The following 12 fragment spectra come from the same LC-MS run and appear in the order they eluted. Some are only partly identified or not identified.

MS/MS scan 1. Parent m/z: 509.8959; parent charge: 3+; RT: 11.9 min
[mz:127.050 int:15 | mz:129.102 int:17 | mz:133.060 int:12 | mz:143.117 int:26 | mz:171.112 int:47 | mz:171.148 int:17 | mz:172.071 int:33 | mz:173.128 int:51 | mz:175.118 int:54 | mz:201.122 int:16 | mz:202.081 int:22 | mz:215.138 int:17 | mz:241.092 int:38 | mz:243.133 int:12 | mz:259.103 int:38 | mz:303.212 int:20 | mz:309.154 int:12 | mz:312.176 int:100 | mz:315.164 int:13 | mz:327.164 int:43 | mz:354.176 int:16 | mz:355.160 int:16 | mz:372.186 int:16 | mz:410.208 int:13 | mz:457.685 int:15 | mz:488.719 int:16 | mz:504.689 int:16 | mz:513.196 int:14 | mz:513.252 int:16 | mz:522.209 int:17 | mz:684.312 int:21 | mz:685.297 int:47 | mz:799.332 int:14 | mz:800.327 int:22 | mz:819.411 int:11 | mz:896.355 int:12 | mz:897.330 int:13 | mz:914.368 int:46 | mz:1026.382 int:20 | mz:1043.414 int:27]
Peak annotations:
143.117  a2
171.112  b2
172.071  int GN
173.128  int SL-CO
175.118  y1
201.122  int SL
202.081  int NS
215.138  int LE-CO
241.092  int GNS-H2O
243.133  int LE
259.103  int GNS
312.176  y2
315.164  int NSL
354.176  b4-H2O
355.160  b4-NH3
372.186  b4
457.685  y8 2+
513.252  y4
522.209  y9 2+
685.297  y6
800.327  y7
896.355  y8-H2O
897.330  y8-NH3
914.368  y8
1026.382  y9-NH3
1043.414  y9
Candidate peptides:
1. IGNSLENDGN[+0.9840]SNHR | highly likely, 85%
2. IGNSLENDGNSN[+0.9840]HR | less likely, 10%

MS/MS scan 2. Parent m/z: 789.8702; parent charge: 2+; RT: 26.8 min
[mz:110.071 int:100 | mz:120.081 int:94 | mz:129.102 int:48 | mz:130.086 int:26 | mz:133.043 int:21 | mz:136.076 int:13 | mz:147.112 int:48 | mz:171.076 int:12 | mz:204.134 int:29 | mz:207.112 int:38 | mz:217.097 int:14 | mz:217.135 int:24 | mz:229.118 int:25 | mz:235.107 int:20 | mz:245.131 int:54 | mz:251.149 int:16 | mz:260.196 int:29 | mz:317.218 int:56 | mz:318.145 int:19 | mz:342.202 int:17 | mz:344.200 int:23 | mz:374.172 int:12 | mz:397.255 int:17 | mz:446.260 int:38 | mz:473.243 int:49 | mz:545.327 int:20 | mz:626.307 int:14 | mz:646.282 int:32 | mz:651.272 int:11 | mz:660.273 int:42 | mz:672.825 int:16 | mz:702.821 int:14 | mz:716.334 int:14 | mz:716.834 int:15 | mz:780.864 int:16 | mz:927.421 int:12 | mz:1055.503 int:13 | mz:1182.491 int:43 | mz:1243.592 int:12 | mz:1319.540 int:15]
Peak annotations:
110.071  imm(H)
120.081  imm(F)
129.102  y1-H2O
130.086  y1-NH3
136.076  imm(Y)
147.112  y1
207.112  a2
217.097  b2-H2O
235.107  b2
251.149  int HL
260.196  y2
318.145  b3-H2O
397.255  y3
651.272  b12-H2O 2+
660.273  b12 2+
672.825  y12 2+
716.334  y13 2+
716.834  y13 2+ M+1
780.864  prec-H2O 2+
1055.503  y9
1182.491  b11
1243.592  y11
1319.540  b12
Candidate peptides:
1. FSTSTSYSLGEHLK with a sodium ion in place of a proton (+21.982 Da); the site is not settled | highly likely, 90%

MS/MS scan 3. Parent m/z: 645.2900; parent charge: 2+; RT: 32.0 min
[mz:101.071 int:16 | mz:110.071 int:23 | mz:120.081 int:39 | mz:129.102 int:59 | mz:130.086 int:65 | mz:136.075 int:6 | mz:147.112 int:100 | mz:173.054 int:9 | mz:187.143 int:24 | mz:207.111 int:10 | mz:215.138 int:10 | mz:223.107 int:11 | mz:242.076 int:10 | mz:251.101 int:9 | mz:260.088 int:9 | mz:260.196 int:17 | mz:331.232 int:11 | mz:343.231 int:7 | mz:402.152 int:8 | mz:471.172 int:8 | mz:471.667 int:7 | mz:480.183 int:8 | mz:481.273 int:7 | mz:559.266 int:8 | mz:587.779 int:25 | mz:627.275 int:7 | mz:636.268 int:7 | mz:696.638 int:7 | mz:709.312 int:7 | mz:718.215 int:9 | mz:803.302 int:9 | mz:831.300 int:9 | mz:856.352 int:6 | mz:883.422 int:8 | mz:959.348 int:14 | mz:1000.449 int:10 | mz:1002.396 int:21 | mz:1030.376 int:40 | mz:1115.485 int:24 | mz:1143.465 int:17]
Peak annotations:
101.071  imm(Q)
120.081  imm(F)
129.102  y1-H2O
130.086  y1-NH3
147.112  y1
173.054  b2
242.076  b3-H2O
260.088  b3
260.196  y2
331.232  y3
559.266  y9 2+
587.779  y10 2+
718.215  b6
803.302  a7
831.300  b7
883.422  y7
959.348  b8
1002.396  a9
1030.376  b9
1143.465  b10
Candidate peptides:
1. DGSFEC[+57.0215]IQAIK and a sodium ion in place of a proton (+21.982 Da), position not fixed by the fragments | highly likely, 90%

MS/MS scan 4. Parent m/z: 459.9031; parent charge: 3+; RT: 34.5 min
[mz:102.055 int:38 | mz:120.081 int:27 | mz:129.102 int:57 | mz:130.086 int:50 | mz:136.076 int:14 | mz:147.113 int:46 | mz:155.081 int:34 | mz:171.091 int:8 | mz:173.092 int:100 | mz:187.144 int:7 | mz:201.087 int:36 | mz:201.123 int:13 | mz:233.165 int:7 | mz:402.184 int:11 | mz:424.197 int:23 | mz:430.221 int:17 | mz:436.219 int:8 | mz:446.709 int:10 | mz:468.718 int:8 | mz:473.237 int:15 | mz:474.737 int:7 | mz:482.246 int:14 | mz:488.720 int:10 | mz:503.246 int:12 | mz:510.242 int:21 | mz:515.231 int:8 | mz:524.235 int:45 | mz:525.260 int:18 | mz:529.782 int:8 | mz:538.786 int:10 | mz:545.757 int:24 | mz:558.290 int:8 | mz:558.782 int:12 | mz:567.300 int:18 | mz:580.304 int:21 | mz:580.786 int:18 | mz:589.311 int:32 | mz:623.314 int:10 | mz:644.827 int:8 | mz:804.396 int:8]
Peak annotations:
102.055  imm(E)
129.102  y1-H2O
130.086  y1-NH3
147.113  y1
173.092  a2
201.087  b2
201.123  int LS
473.237  y9-H2O 2+
482.246  y9 2+
529.782  y10-H2O 2+
538.786  y10 2+
580.304  y11-H2O 2+
589.311  y11 2+
644.827  y12-H2O 2+
Candidate peptides:
1. AETLSPAIPEALK plus a calcium ion in place of two protons (+37.947 Da), site not determined | about even, 40%
2. other | about even, 60%

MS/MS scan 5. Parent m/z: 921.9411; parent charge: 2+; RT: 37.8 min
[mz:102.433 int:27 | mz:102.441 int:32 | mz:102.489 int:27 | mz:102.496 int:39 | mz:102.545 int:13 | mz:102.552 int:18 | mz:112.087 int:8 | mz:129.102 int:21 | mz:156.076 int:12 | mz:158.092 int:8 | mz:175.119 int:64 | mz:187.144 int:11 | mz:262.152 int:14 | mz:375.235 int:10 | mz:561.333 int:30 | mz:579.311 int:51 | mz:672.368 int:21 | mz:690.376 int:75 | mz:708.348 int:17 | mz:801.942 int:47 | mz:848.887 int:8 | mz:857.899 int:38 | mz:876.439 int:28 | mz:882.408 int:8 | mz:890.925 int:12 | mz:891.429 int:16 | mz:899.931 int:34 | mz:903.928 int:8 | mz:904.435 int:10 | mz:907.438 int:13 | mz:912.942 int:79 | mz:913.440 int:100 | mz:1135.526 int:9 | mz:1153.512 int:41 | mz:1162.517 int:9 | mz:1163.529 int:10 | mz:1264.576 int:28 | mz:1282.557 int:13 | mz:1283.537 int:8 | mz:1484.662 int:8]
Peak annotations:
112.087  imm(R-NH3)
158.092  y1-NH3
175.119  y1
262.152  y2
375.235  y3
561.333  y5
579.311  b5
672.368  y6-H2O
690.376  y6
708.348  b6
848.887  y15-H2O 2+
857.899  y15 2+
876.439  y8
912.942  prec-H2O 2+
913.440  prec-NH3 2+
1153.512  b10
1264.576  y11
1282.557  b11
Candidate peptides:
1. KTLVDEVC[+57.0215]ADESVLSR, carrying a sodium ion in place of a proton (+21.982 Da) at an undetermined site | highly likely, 90%

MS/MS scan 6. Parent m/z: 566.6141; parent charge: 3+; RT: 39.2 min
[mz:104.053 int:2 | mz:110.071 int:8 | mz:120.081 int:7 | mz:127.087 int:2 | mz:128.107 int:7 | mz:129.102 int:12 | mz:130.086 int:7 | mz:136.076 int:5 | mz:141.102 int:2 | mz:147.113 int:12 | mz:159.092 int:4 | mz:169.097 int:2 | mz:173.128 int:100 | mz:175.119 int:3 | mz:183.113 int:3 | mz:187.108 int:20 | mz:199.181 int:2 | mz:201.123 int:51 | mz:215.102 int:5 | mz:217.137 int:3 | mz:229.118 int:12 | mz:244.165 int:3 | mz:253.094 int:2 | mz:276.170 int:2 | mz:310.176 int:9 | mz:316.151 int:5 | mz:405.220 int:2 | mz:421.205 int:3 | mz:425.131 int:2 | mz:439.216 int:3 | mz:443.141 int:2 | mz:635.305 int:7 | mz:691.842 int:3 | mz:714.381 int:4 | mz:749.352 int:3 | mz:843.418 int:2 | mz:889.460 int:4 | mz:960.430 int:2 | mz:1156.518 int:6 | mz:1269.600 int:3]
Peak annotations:
120.081  imm(F)
129.102  y1-H2O
130.086  y1-NH3
136.076  imm(Y)
147.113  y1
173.128  a2
183.113  b2-H2O
201.123  b2
229.118  int ID
276.170  int FK
310.176  y2
316.151  b3
421.205  y3-H2O
439.216  y3
443.141  int D[-18.0106]DTE
635.305  y10 2+
691.842  y11 2+
714.381  y5
749.352  y12 2+
843.418  y6
1156.518  y9
1269.600  y10
Candidate peptides:
1. SIDLLD[-18.0106]DTEFKEYK | about even, 40%
2. SIDLLDD[-18.0106]TEFKEYK | about even, 40%
3. SIDLLDDT[-18.0106]EFKEYK | less likely, 10%

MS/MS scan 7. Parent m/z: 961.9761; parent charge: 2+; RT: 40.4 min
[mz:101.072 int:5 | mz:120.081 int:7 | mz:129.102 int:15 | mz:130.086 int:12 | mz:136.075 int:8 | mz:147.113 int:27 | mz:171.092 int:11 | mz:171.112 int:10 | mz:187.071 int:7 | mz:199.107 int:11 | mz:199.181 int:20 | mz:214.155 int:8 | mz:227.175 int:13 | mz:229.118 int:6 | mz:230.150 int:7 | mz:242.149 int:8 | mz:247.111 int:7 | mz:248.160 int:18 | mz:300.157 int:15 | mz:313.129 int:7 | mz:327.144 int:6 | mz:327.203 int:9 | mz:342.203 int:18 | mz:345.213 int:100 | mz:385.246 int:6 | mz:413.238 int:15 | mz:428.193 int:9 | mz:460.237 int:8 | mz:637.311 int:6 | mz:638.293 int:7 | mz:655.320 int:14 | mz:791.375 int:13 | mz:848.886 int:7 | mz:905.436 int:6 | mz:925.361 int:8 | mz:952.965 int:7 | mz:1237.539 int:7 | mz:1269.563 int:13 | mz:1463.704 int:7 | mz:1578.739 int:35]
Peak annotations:
101.072  imm(Q)
129.102  y1-H2O
130.086  y1-NH3
147.113  y1
171.112  int PT-CO
187.071  int DA
199.107  int PT
199.181  a2
214.155  int LQ-CO
227.175  b2
229.118  int LD
230.150  y2-H2O
242.149  int LQ
248.160  y2
300.157  int LDA
327.203  y3-H2O
342.203  b3
345.213  y3
385.246  a4
413.238  b4
460.237  y4
791.375  y15 2+
848.886  y16 2+
905.436  y17 2+
952.965  prec-H2O 2+
1269.563  y12
1463.704  b14
1578.739  b15
Candidate peptides:
1. ILDALQGNEVGTVMDPTK + a sodium ion in place of a proton (+21.982 Da) (site open) | highly likely, 90%

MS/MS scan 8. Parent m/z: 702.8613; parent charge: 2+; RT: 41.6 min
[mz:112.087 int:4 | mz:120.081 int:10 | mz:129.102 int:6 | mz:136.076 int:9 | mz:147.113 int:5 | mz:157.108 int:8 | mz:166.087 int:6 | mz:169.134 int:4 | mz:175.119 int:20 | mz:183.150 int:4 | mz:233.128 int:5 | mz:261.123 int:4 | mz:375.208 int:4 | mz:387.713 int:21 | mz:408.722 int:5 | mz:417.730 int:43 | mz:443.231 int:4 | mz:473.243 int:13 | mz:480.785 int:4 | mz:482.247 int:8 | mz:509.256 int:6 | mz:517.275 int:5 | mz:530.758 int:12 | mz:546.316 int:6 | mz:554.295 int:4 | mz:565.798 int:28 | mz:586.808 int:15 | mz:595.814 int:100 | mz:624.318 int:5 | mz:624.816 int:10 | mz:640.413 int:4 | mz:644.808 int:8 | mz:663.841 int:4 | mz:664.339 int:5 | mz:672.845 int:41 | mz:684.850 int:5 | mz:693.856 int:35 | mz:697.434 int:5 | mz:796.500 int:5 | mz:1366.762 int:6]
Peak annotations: no ion series assigned
Candidate peptides: unidentified

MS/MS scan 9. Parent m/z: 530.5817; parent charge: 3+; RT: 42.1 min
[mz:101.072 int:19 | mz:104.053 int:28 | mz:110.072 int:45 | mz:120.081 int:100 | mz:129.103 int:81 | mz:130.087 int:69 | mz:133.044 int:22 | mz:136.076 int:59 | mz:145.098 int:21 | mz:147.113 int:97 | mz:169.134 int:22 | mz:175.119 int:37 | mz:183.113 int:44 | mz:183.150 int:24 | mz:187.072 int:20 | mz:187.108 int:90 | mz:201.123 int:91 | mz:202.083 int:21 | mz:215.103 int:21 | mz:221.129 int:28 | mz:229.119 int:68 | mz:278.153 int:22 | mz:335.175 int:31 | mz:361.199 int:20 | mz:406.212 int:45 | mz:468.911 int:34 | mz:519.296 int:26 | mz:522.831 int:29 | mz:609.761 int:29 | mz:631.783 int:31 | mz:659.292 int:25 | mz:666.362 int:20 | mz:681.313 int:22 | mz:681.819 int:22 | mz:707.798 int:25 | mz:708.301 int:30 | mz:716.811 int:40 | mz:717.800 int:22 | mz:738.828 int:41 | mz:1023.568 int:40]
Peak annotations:
104.053  imm(M)
120.081  imm(F)
129.103  y1-H2O
130.087  y1-NH3
133.044  imm(C(cam))
147.113  y1
187.108  int VS
201.123  a2
215.103  int DV
229.119  b2
278.153  y2
335.175  y3
406.212  y4
519.296  y5
631.783  y11 2+
666.362  y6
681.313  y12 2+
681.819  y12 2+ M+1
738.828  y13 2+
Candidate peptides:
1. IDVSEC[+57.0215]TPFLAGMK with a sodium ion in place of a proton (+21.982 Da); the site is not settled | highly likely, 90%

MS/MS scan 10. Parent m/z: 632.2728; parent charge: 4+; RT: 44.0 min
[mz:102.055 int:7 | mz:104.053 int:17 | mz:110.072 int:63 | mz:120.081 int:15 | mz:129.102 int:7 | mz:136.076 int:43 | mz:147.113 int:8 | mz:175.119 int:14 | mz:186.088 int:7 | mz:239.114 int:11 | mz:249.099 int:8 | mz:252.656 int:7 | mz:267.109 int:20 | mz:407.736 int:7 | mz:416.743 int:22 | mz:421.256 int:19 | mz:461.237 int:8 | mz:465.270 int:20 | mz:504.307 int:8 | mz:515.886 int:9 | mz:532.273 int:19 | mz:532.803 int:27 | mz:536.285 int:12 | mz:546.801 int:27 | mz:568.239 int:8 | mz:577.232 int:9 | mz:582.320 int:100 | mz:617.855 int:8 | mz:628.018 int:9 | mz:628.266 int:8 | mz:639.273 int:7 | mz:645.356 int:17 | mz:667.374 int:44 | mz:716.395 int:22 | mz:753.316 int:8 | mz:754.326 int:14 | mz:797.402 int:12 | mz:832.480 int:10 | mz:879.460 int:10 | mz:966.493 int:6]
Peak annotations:
102.055  imm(E)
110.072  imm(H)
120.081  imm(F)
175.119  y1
239.114  a2
249.099  b2-H2O
267.109  b2
421.256  y3
536.285  y4
568.239  b5
628.018  prec-NH3 4+
628.266  prec-NH3 4+ M+1
639.273  b6
753.316  b7
797.402  y6
Candidate peptides:
1. HETAEANVEC[+57.0215]APGPLDNFDVFR and a calcium ion in place of two protons (+37.947 Da), position not fixed by the fragments | about even, 40%
2. other | about even, 60%

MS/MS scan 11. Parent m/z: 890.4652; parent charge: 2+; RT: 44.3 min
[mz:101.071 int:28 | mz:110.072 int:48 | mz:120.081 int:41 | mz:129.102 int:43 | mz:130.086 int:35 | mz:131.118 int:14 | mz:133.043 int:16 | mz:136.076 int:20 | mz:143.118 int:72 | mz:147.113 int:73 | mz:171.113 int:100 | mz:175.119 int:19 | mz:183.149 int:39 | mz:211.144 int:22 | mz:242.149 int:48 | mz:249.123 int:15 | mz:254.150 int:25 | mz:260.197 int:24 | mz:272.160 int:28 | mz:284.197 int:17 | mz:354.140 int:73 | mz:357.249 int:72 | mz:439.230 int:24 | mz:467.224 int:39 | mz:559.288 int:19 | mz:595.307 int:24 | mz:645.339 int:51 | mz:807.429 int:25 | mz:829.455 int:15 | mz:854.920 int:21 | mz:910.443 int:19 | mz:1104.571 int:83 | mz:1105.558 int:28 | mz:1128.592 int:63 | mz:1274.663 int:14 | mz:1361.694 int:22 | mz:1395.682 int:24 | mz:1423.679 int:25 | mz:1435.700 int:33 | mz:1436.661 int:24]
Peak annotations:
120.081  imm(F)
129.102  y1-H2O
130.086  y1-NH3
143.118  a2
147.113  y1
171.113  b2
183.149  int PI-CO
211.144  int PI
249.123  int TF
254.150  b3-H2O
260.197  y2
272.160  b3
357.249  y3
559.288  b6-H2O
1104.571  y10
1423.679  b14
Candidate peptides:
1. AVTFSAVPMETGPIPIK with a sodium ion in place of a proton (+21.982 Da) (unlocalised) | highly likely, 90%

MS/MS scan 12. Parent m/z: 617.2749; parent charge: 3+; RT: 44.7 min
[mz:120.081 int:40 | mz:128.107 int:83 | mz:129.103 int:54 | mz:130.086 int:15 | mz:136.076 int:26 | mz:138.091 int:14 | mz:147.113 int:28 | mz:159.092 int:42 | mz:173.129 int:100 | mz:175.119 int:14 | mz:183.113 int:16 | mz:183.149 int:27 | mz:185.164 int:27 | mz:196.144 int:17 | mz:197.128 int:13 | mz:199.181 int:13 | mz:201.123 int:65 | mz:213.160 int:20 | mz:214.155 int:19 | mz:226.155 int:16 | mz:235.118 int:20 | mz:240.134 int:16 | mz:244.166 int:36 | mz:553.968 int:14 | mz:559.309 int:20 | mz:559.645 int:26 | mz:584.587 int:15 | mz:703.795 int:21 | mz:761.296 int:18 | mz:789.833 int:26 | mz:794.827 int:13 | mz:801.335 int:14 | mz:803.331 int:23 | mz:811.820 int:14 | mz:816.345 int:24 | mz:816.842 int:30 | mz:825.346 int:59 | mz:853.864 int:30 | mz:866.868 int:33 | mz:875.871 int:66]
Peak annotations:
129.103  y1-H2O
130.086  y1-NH3
136.076  imm(Y)
147.113  y1
159.092  imm(W)
173.129  a2
183.113  b2-H2O
201.123  b2
226.155  y2-H2O
240.134  b3-H2O
244.166  y2
703.795  y12 2+
816.345  y14-H2O 2+
816.842  y14-NH3 2+
825.346  y14 2+
866.868  y15-H2O 2+
875.871  y15 2+
Candidate peptides:
1. VTGWGNLYETWSSSPK with a calcium ion in place of two protons (+37.947 Da) (unlocalised) | about even, 40%
2. other | about even, 60%

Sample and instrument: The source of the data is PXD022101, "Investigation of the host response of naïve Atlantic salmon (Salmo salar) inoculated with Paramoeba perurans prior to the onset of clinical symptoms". Source organism: Salmo salar. Sample conditions: material: blood serum. Cleavage enzyme: trypsin. Instrument: Q Exactive, HCD.